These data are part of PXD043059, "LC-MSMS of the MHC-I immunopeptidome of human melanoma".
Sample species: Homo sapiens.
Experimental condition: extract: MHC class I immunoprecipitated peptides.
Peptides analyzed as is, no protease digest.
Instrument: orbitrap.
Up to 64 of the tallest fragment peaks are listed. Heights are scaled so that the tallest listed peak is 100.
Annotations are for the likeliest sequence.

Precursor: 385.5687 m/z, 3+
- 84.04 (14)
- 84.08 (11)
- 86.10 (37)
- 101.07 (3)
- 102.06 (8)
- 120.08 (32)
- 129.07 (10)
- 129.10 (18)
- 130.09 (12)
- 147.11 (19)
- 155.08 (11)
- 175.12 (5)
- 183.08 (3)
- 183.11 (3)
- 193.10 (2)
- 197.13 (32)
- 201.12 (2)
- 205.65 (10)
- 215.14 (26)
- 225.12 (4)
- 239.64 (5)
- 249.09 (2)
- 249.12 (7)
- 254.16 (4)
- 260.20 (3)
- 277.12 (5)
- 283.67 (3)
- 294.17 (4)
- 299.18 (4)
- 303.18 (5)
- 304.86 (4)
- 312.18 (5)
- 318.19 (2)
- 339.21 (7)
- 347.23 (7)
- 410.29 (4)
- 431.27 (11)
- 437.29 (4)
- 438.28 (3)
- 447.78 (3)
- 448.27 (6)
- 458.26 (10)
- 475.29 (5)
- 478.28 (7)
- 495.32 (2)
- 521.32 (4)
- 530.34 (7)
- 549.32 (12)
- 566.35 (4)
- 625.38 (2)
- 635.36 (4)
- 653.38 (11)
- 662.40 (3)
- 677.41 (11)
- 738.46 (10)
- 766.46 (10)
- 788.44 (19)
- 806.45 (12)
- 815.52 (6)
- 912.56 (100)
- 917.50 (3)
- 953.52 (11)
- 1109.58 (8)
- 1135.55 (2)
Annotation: 147.11: y1, 260.20: y2, 347.23: y3, 475.29: y4, 815.52: y7, 912.56: y8, 304.86: y8+++, 129.10: y1-H2O, 130.09: y1-NH3, 458.26: y4-NH3, 447.78: y8-H2O++, 448.27: y8-NH3++, 225.12: b2-H2O, 478.28: b4-H2O, 239.64: b4-H2O++, 549.32: b5-H2O, 662.40: b6-H2O, 102.06: a1, 215.14: a2, 183.11: internal SL-H2O, 201.12: internal SL, 254.16: internal PR, 438.28: internal IPRA, 653.38: internal PRAIQS, 84.04: immonium E-H2O, 84.08: immonium K-NH3, 86.10: immonium L/I, 101.07: immonium Q
Best candidate: EIPRAIQSLK
Confidence: 99%
Other contenders: -
Modified residues: none
Chemical formula: C51H91N15O15
Monoisotopic mass: 1153.6819 Da
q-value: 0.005
Observed mass: 1153.684 Da
Residues the ladder does not order: E1-I2, R4-I6
Likely interfering peptide: EAFEFVKQR/3 at m/z 385.21, with 175.12: y1, 303.18: y2, 431.27: y3, 530.34: y4, 677.41: y5, 806.45: y6, 953.52: y7